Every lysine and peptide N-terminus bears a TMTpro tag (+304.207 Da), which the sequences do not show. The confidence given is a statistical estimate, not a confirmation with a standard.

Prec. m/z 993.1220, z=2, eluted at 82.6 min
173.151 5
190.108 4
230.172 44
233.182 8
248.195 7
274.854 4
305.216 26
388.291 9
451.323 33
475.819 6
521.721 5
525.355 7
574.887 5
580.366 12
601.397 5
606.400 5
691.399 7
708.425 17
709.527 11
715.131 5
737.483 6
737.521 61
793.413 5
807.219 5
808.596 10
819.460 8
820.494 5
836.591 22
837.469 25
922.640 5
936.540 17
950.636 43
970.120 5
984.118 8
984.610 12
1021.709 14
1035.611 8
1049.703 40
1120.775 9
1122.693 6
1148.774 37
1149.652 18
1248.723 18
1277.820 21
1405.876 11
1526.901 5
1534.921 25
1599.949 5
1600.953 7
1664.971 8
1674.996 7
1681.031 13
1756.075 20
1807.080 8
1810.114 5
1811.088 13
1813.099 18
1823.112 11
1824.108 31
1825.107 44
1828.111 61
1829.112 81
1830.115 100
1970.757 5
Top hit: KVNVVEQEK - 99%
Mods: only the fixed ones | Theoretical neutral mass: 1984.2139 Da | Precursor mass error: +7.8 ppm | Precursor neutral mass: 1984.229 Da | Residues the ladder does not order: none
Peak assignments:
ion	m/z
y1	451.323
y2	580.366
y3	708.425
y4	837.469
y5	936.540
y6	1035.611
y7	1149.652
y8	1248.723
b1	737.521
b2	836.591
b3	950.636
b4	1049.703
b4++	525.355
b5	1148.774
b5++	574.887
b6	1277.820
b7	1405.876
b8	1534.921
y3-NH3	691.399
y4-H2O	819.460
a1	709.527
a2	808.596
a3	922.640
a4	1021.709
a5	1120.775
parent-H2O++	984.118
parent-NH3++	984.610
whole tag	305.216

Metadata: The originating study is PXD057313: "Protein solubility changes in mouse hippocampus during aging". The sample analysed here came from Mus musculus. The sample: run type: fraction series; material: hippocampus; fraction: 6. The proteins underwent trypsin digestion. Instrument and fragmentation method: Orbitrap Exploris 480, HCD.